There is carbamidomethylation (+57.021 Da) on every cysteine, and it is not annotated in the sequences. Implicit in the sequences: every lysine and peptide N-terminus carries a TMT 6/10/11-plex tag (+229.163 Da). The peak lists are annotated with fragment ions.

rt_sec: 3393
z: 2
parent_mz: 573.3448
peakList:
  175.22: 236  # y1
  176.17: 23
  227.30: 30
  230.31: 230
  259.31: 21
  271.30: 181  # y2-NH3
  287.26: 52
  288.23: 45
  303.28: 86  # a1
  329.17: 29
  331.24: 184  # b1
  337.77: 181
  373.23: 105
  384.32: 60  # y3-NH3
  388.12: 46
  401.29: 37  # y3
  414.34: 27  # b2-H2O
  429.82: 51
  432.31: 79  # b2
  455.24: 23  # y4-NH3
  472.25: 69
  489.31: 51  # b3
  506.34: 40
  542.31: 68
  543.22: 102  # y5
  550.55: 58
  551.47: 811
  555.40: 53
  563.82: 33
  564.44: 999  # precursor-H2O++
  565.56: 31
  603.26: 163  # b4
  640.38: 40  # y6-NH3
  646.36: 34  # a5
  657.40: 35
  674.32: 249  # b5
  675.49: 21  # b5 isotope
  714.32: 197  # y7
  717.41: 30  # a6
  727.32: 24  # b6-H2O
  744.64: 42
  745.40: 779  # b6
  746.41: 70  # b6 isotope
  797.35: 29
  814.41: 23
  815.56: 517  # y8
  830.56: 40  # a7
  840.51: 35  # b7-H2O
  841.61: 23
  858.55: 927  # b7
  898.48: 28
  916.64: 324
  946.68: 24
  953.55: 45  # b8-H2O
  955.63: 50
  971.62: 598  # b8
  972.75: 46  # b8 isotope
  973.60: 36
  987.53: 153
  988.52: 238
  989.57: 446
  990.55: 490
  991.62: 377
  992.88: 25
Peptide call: TTGNAAILR, 99%
Mods: only the fixed ones
Calculated mass: 1144.6767 Da
Precursor mass error: -1.5 ppm
Matched intensity: 58%
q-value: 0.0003
Protein: leucine--tRNA ligase (PAPYR_1880, A0ABQ8URH5)
Residues: 792-800
Organism: Paratrimastix pyriformis
Precursor neutral mass: 1144.675 Da

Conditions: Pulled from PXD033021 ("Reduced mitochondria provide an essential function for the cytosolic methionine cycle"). The sample was obtained from Paratrimastix pyriformis. The sample: material: cells; tmt channels: differential centrifugation subcellular fractions (LOPIT). Proteins were cut into peptides with trypsin. The peptide ions were fragmented by CID; the mass spectrometer was Orbitrap Fusion. Fragments were measured at unit resolution, so match them within 0.5 m/z.